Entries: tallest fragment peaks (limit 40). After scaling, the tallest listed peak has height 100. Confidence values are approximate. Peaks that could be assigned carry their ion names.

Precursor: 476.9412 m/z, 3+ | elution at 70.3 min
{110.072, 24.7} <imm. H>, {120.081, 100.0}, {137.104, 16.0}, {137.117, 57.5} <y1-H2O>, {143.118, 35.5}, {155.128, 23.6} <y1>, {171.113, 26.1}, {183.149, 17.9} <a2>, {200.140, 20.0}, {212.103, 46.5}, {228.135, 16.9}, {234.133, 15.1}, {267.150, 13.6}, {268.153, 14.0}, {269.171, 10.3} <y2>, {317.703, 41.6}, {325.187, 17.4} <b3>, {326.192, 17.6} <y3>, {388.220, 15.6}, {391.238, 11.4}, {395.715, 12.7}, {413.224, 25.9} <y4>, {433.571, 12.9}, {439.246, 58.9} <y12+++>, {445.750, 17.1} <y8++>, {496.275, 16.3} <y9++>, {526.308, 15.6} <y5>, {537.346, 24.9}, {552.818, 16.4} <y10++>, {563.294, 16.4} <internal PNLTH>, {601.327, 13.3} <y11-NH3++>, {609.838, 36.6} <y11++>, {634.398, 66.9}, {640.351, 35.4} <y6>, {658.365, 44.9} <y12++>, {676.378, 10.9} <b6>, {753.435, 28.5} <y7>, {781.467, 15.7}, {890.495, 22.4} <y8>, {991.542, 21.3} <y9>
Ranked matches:
  LPNLTHLNLSGNK[Label:13C(6)15N(2)] (confident)
Modifications: a heavy SILAC label on K13 | Error: +2.9 ppm | Intensity explained: 52% | Species: Homo sapiens | Residues the ladder does not order: none

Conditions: The origin of the sample is Homo sapiens. Quantitative proteomic characterization of stomach (gastric) cancer cell lines using a SILAC-labelled reference proteome as an internal standard. Several gastric cancer cell lines (SNU-1, SNU-5, SNU-16, MKN-45, MKN-74) were analysed with replicates and peptide fractionation. Experimental condition: strain: SNU-1; material: cells; health: stomach cancer; fraction: fraction 7. Proteins were digested with trypsin. Mass spectrometer: Q Exactive. Fragmentation method: HCD.